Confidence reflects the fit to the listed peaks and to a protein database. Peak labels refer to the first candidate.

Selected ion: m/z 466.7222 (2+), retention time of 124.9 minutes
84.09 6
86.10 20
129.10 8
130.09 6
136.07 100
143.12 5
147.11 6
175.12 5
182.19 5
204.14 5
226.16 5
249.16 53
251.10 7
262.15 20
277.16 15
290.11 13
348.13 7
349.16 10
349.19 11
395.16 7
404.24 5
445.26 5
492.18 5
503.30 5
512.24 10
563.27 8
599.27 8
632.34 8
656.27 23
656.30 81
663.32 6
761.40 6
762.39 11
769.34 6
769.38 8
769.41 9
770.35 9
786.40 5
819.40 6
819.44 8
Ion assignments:
86.10 imm L/I
129.10 y1-H2O
130.09 y1-NH3
136.07 imm Y
147.11 y1
249.16 a2
262.15 y2
277.16 b2
349.16 y3
395.16 int. GSYS
512.24 y4
599.27 y5
656.30 y6
769.38 y7
Candidate: YLGSYSDK [secure]
Molecular formula: C42H61N9O15
Monoisotopic mass: 931.4287 Da
Backbone bonds with an ion: 7 of 7
Protein: Ig-like domain-containing protein (igsf8.S, A0A974C5E3)
Stretches of unproven order: none

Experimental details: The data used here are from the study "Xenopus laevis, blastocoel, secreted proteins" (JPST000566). In terms of species, the sample is from Xenopus laevis. Proteome analysis of blastocoel fluid from Xenopus laevis embryos to identify secreted proteins, using sensitive nanoLC-MS/MS with miniaturized spray columns. Enzymatic digestion was performed using trypsin.